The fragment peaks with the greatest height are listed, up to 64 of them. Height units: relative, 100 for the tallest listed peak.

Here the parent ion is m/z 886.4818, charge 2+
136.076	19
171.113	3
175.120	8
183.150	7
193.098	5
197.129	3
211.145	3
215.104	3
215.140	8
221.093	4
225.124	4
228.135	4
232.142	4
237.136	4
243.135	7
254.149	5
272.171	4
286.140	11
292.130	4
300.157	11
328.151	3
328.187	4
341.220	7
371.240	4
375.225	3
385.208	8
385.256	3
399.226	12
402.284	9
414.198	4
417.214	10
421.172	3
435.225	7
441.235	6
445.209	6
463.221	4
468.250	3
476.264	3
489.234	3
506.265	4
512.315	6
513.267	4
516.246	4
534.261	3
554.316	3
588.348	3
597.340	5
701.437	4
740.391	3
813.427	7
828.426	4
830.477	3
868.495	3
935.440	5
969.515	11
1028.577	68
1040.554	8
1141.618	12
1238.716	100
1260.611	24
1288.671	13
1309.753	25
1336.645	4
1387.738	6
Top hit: ELGYAPLPTEIADKVR
Estimated confidence: 99%
PTMs: none | Elemental formula: C80H130N20O25 | Calculated mass: 1770.9516 Da | Mass error: -1.4 ppm | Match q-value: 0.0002 | Protein match: Phosphate-binding protein (pstS1, A0ABY3Z5U7) | Observed mass: 1770.949 Da
Fragment annotation:
- y1, 175.120
- y3, 402.284
- y5, 588.348
- y6, 701.437
- y7, 830.477
- y9, 1028.577
- y11, 1238.716
- y12, 1309.753
- b2, 243.135
- b3, 300.157
- b4, 463.221
- b5, 534.261
- y3-NH3, 385.256
- b2-H2O, 225.124
- b4-H2O, 445.209
- b5-H2O, 516.246
- a2, 215.140
- a4, 435.225
- a5, 506.265
- int(LG), 171.113
- int(PL-CO), 183.150
- int(GY-CO), 193.098
- int(PL), 211.145
- int(GY), 221.093
- int(GYA), 292.130
- int(PTE), 328.151
- int(LPTE), 441.235
- immonium Y, 136.076

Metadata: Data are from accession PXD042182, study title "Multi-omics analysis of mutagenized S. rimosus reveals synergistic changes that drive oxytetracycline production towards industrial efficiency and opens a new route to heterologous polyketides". The sample was sourced from Streptomyces rimosus subsp. rimosus. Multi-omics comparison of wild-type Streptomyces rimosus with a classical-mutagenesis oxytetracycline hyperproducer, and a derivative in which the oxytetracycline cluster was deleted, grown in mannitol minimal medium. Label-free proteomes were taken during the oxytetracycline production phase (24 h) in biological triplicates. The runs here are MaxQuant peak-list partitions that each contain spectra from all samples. Conditions of this sample: material: cells. The digesting enzyme was trypsin. The instrument used was Q Exactive HF. These are deconvoluted peaks, so an ion of higher charge, the precursor included, can appear at its 1+ m/z.